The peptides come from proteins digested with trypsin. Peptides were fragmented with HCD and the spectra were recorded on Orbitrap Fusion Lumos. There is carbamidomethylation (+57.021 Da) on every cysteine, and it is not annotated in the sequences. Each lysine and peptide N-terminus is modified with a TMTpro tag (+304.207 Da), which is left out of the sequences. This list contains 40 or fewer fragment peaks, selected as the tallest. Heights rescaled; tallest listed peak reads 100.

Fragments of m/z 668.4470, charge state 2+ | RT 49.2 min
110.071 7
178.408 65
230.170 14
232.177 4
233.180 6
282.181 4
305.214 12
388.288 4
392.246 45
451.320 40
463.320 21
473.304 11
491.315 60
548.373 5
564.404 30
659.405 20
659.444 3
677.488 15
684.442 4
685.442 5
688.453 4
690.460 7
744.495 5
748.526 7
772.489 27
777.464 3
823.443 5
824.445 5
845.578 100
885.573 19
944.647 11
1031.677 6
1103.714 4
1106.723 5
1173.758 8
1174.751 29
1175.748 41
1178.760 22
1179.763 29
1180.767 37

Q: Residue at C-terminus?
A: Lysine (K).

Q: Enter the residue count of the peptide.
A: Length: 7 residues.

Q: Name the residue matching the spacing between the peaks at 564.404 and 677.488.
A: It works out to 113.084, which fits leucine or isoleucine (L/I) (residue mass 113.084).

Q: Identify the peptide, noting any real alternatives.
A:
1. SVPAILK: 0.99

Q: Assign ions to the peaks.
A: {"y5": 845.578, "b2": 491.315, "b1": 392.246, "y1": 451.320, "y2": 564.404, "b5": 772.489, "a2": 463.320, "b4": 659.405, "b6": 885.573, "y3": 677.488, "whole tag": 305.214, "y6": 944.647, "b2-H2O": 473.304, "y4": 748.526, "a5": 744.495, "int PAI": 282.181, "parent-H2O++": 659.444}

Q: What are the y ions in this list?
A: y1, y2, y3, y4, y5 and y6.

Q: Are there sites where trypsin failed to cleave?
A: None present.

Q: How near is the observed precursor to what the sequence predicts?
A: The calculated m/z comes out at 668.4464, for an error of +0.9 ppm.

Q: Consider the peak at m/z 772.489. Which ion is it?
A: Peak at m/z 772.489, assigned b5: the first 5 residues (SVPAI), charge 1+.